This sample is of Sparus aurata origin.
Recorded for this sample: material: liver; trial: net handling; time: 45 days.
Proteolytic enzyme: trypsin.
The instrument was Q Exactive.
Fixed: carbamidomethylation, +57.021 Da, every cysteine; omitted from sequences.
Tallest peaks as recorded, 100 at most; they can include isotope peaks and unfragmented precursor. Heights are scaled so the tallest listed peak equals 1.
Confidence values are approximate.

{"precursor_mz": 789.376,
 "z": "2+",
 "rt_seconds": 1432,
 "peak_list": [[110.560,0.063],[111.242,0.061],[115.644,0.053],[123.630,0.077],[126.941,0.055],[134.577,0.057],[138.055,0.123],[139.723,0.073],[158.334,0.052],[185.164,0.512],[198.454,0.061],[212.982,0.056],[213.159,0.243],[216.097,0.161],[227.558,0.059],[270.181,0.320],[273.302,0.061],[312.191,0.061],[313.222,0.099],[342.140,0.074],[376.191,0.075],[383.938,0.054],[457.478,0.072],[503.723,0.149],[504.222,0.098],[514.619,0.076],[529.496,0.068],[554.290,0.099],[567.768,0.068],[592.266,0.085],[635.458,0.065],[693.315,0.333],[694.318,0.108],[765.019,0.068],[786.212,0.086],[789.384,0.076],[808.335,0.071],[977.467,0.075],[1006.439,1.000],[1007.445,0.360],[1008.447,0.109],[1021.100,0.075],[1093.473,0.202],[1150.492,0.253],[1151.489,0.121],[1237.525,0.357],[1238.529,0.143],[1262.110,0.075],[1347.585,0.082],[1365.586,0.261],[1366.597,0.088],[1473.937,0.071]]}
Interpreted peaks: y3 at 376.19; y5 at 592.27; y6 at 693.32; y7 at 808.34; y9 at 1006.44; y9++ at 503.72; y10 at 1093.47; y11 at 1150.49; y12 at 1237.53; y14 at 1365.59; b2 at 213.16; b3 at 270.18; y14-H2O at 1347.59; b7-H2O at 554.29; a2 at 185.16; internal GAS at 216.10; y9++ isotope at 504.22; y6 isotope at 694.32; y9 isotope at 1007.45; y9 2nd isotope at 1008.45; y11 isotope at 1151.49; y12 isotope at 1238.53; y14 isotope at 1366.60
Proposed peptide: LVGASGSPTDTSENSR
Probability: 99%
Modifications: none | Formula: C62H104N20O28 | Bonds covered: 10 of 15 | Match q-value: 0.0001 | Residues whose order the peaks leave open: L1-V2, P8-T9, S12-E13, N14-R16